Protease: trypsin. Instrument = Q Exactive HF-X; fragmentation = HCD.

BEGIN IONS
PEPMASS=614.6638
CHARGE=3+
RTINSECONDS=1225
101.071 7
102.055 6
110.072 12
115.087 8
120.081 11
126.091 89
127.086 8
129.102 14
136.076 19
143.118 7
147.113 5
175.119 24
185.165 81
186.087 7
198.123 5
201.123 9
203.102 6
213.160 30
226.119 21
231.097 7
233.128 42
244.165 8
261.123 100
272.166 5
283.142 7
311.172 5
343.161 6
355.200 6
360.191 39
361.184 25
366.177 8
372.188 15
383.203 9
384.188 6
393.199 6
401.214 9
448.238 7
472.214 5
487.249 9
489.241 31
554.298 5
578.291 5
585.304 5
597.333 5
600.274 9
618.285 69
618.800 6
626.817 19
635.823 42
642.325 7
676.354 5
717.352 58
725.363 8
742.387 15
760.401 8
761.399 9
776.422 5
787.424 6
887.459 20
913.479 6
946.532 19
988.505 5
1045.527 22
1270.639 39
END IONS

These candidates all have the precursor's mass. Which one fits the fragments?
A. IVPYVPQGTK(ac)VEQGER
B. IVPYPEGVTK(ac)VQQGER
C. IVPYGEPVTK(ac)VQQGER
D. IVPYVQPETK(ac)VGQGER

Select A (IVPYVPQGTK(ac)VEQGER).

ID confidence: 0.99
Ion assignments:
m/z 175.119: y1
m/z 361.184: y3
m/z 489.241: y4
m/z 618.285: y5
m/z 717.352: y6
m/z 887.459: y7
m/z 988.505: y8
m/z 1045.527: y9
m/z 1270.639: y11
m/z 635.823: y11²⁺
m/z 213.160: b2
m/z 472.214: y4-NH3
m/z 600.274: y5-H2O
m/z 578.291: y10-H2O²⁺
m/z 626.817: y11-H2O²⁺
m/z 676.354: y12-H2O²⁺
m/z 761.399: b14-NH3²⁺
m/z 185.165: a2
m/z 186.087: internal QG
m/z 198.123: internal PQ-CO
m/z 226.119: internal PQ
m/z 233.128: internal PY-CO
m/z 261.123: internal PY
m/z 283.142: internal PQG
m/z 360.191: internal VPY
m/z 384.188: internal PQGT
m/z 585.304: internal PYVPQ
m/z 642.325: internal PYVPQG
m/z 101.071: imm(Q)
m/z 102.055: imm(E)
m/z 126.091: imm(K(ac)-NH3)
m/z 136.076: imm(Y)
m/z 143.118: imm(K(ac))